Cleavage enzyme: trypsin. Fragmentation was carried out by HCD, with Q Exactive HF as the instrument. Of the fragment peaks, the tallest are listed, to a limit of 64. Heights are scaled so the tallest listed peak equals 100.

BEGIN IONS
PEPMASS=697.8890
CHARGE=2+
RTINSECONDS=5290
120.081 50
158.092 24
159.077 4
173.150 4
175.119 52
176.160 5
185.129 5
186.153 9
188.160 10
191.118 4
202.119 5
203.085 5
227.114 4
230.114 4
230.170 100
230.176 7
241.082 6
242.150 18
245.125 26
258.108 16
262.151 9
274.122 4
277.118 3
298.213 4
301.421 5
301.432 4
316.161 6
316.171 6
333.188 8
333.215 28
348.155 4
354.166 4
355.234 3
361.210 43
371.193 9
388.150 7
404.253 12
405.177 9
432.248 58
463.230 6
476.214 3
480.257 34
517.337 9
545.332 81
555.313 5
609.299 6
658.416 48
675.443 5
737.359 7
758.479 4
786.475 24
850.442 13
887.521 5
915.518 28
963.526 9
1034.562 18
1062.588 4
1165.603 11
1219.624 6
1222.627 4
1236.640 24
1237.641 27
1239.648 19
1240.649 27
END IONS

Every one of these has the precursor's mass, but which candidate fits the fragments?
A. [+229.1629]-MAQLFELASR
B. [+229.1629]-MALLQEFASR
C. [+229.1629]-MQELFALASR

B
Counting the matched b and y ions gives 8 for A, 16 for B and 6 for C.

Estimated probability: 99%
Assigned peaks: imm. F (120.081), y1-NH3+ (158.092), int. AS (159.077), y1+ (175.119), int. AL (185.129), int. QE-CO (230.114), cleaved tag (230.170), int. LQ (242.150), y2-NH3+ (245.125), int. QE (258.108), y2+ (262.151), int. EF (277.118), int. ALL (298.213), y3-NH3+ (316.161), y3+ (333.188), a1+ (333.215), int. EFA (348.155), int. LLQ (355.234), b1+ (361.210), int. LQE (371.193), a2+ (404.253), int. QEF (405.177), b2+ (432.248), y4-NH3+ (463.230), int. QEFA (476.214), y4+ (480.257), a3+ (517.337), b3+ (545.332), y5+ (609.299), b4+ (658.416), y6+ (737.359), a5+ (758.479), b5+ (786.475), y7+ (850.442), a6+ (887.521), b6+ (915.518), y8+ (963.526), y9+ (1034.562), b7+ (1062.588)